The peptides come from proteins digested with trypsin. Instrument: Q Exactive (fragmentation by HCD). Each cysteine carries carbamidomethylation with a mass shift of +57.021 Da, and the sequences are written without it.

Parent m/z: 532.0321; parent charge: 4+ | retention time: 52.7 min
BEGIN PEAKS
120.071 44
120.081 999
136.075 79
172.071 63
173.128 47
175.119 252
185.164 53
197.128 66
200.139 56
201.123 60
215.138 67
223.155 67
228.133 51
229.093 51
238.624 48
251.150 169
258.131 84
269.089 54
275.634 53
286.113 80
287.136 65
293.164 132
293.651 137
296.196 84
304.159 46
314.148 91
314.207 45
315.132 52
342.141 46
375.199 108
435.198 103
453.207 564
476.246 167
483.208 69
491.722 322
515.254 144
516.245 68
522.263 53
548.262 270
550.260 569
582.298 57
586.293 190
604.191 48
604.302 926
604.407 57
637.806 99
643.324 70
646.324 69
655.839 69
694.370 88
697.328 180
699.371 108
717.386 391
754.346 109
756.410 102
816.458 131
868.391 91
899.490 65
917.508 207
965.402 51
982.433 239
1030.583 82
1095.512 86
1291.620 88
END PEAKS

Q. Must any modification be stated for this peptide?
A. Nope.

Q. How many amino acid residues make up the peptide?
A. 20 residues in total.

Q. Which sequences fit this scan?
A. HLSDPFGNNLLTVIAGTAER
Conf.: firm, 99%

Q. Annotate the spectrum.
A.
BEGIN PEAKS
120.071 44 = n/a
120.081 999 = imm. F
136.075 79 = n/a
172.071 63 = int GN
173.128 47 = int LS-CO
175.119 252 = y1
185.164 53 = n/a
197.128 66 = int LT-H2O
200.139 56 = int NL-CO
201.123 60 = int LS
215.138 67 = int LT
223.155 67 = a2
228.133 51 = int NL
229.093 51 = int NN
238.624 48 = y4²⁺
251.150 169 = b2
258.131 84 = y5-H2O²⁺
269.089 54 = n/a
275.634 53 = b5²⁺
286.113 80 = int GNN
287.136 65 = y2-NH3
293.164 132 = n/a
293.651 137 = y6-H2O²⁺
296.196 84 = int LTV-H2O
304.159 46 = y2
314.148 91 = n/a
314.207 45 = int LTV
315.132 52 = n/a
342.141 46 = n/a
375.199 108 = y3
435.198 103 = b4-H2O
453.207 564 = b4
476.246 167 = y4
483.208 69 = b9-NH3²⁺
491.722 322 = b9²⁺
515.254 144 = y5-H2O
516.245 68 = y5-NH3
522.263 53 = a5
548.262 270 = b10²⁺
550.260 569 = b5
582.298 57 = n/a
586.293 190 = y6-H2O
604.191 48 = n/a
604.302 926 = y6
604.407 57 = n/a
637.806 99 = n/a
643.324 70 = n/a
646.324 69 = b12-H2O²⁺
655.839 69 = n/a
694.370 88 = n/a
697.328 180 = b6
699.371 108 = y7-H2O
717.386 391 = y7
754.346 109 = b7
756.410 102 = n/a
816.458 131 = y8
868.391 91 = b8
899.490 65 = y9-H2O
917.508 207 = y9
965.402 51 = b9-NH3
982.433 239 = b9
1030.583 82 = y10
1095.512 86 = b10
1291.620 88 = b12-H2O
END PEAKS